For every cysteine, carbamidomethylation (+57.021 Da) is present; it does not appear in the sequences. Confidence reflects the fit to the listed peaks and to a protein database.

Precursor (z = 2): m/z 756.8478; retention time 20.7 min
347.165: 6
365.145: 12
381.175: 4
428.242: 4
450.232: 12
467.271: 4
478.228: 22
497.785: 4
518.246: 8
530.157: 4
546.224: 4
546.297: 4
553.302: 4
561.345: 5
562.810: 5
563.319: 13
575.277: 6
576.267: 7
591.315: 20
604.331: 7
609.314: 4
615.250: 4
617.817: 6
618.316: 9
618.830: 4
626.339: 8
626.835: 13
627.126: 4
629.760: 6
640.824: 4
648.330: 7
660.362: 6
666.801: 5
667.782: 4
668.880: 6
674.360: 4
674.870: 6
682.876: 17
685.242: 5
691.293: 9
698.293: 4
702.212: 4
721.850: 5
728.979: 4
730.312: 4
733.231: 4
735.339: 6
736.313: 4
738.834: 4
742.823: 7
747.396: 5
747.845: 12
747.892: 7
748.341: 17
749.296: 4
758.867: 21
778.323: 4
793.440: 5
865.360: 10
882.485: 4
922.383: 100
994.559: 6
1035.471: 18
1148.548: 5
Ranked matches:
1) YSNLIGSSDGATGDR: confident, 99%
Elemental formula: C61H97N19O26; Theoretical neutral mass: 1511.6852 Da; Precursor mass error: -2.8 ppm; Matched intensity: 52%; Cleavages seen: 8 of 14; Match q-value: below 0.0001; Measured neutral mass: 1511.681 Da
Peak assignments:
mz,ion
922.38,y_10
478.23,b_4
591.32,b_5
1035.47,y_11
748.34,p-NH3(2+)
563.32,a_5
365.15,b_3
450.23,a_4
747.85,p-H2O(2+)
865.36,y_9
691.29,y_7
518.25,y_11(2+)
576.27,y_6
648.33,b_6
347.17,y_3
666.80,y_14-NH3(2+)
1148.55,y_12
778.32,y_8

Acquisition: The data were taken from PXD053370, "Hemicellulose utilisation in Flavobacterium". The biological material was derived from Flavobacterium sp. F52. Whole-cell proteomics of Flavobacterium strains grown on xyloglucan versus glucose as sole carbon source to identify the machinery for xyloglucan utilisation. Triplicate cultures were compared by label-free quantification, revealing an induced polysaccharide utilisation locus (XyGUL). Experimental condition: material: whole cells; medium: minimal A medium with glucose. The proteins had been digested by trypsin. Tandem mass spectra were obtained on Orbitrap Fusion.